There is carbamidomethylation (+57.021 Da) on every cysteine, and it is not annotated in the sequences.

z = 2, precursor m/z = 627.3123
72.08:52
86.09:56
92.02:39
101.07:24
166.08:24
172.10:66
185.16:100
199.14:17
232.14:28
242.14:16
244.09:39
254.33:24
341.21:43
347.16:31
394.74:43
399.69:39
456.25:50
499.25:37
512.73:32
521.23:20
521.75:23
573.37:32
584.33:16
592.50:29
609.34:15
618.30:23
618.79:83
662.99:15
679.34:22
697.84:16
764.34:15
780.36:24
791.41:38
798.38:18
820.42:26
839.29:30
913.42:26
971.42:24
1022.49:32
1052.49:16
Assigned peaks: y2 = 232.14 | y3 = 347.16 | y7 = 798.38 | y7++ = 399.69 | y8 = 913.42 | y9++ = 521.23 | b4 = 456.25 | b9 = 1022.49 | y7-H2O = 780.36 | y9-NH3++ = 512.73 | a2 = 185.16 | precursor-H2O++ = 618.30 | precursor-NH3++ = 618.79 | imm. V = 72.08 | imm. L/I = 86.09 | imm. Q = 101.07
Call: VLQDNHSIDGR
Reliability: probable, 95%
Modifications: none; Formula: C51H84N18O19; Calculated monoisotopic mass: 1252.6160 Da; Error: -4.8 ppm; Observed mass: 1252.610 Da; Residues whose order the peaks leave open: V1-L2, N5-I8, G10-R11

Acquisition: Organism: Morus alba. The enzyme used for digestion was trypsin. Instrument: 6550 iFunnel Q-TOF LC/MS; fragmentation: CID.